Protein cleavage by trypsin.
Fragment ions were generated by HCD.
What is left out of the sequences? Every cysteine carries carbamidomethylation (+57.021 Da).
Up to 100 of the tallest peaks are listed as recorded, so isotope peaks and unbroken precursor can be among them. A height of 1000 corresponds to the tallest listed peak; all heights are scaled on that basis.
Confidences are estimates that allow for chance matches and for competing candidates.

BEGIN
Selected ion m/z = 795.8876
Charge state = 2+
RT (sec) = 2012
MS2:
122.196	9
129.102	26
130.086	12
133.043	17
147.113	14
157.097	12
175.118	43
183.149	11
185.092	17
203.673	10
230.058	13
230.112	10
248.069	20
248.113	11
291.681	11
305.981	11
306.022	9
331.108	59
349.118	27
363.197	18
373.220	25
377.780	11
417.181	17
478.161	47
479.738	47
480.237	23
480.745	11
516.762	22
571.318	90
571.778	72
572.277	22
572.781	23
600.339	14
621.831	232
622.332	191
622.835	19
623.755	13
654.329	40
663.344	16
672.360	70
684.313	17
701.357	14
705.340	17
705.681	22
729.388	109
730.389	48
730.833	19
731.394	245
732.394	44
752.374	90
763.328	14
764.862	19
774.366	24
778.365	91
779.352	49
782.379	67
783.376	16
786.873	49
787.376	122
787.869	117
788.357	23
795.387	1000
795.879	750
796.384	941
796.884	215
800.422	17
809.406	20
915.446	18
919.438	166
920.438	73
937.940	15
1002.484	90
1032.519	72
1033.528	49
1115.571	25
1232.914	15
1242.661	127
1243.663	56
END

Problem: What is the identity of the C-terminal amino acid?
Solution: R, that is, arginine.

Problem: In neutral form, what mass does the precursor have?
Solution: 1589.761 Da. Working: subtract the proton mass 1.00728 from the m/z, then multiply by 2.

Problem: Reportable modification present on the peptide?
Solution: None to report.

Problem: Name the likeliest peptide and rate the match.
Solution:
* CSTPLLHQQYTSR [99%]

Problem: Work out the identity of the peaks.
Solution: 621.831 -> y10^2; 622.332 -> y10^2 13C; 919.438 -> y7; 1242.661 -> y10; 787.376 -> prec-NH3^2; 920.438 -> y7 13C; 1032.519 -> y8; 672.360 -> y11^2; 782.379 -> y6; 331.108 -> b3-H2O; 1243.663 -> y10 13C; 786.873 -> prec-H2O^2; 1033.528 -> y8 13C; 175.118 -> y1; 654.329 -> y5; 349.118 -> b3; 516.762 -> y8^2; 248.069 -> b2; 809.406 -> b7; 622.835 -> y10^2 13C2; 363.197 -> y3; 133.043 -> a1; 783.376 -> y6 13C; 663.344 -> y11-H2O^2; 230.058 -> b2-H2O

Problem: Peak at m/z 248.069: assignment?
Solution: The ion b2 accounts for m/z 248.069: the first 2 residues (CS), charge 1+.

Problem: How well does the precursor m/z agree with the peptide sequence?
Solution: -0.9 ppm, based on a calculated m/z of 795.8883.

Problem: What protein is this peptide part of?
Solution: Chromodomain-helicase-DNA-binding protein 8 (CHD8, Q9HCK8), residues 1980 to 1992.